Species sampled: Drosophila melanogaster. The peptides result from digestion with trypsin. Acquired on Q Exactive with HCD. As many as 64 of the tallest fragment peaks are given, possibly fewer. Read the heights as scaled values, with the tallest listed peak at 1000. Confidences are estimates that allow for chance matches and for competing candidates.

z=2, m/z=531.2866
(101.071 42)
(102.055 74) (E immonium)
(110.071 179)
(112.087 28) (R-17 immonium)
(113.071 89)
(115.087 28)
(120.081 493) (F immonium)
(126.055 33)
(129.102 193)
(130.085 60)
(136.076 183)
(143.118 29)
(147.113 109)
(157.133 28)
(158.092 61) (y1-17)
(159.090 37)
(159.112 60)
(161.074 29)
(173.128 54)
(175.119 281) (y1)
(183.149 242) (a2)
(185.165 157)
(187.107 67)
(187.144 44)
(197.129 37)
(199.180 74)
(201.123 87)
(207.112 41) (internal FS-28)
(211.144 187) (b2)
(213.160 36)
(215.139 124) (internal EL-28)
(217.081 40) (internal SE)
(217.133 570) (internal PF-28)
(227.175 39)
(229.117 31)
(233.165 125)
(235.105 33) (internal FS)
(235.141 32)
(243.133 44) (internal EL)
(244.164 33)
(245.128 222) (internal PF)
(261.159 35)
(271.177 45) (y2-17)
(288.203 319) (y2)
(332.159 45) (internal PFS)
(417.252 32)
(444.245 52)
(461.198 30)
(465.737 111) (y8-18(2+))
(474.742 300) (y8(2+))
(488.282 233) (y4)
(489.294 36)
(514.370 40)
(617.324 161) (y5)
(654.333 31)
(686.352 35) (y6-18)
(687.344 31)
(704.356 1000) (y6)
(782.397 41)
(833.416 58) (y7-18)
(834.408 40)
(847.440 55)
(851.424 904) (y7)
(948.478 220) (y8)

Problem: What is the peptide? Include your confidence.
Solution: LPFSEAELR
Confidence in the match: high, 99%

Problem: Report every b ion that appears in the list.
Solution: b2.

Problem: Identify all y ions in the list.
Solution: y1, y2, y4, y5, y6, y7 and y8.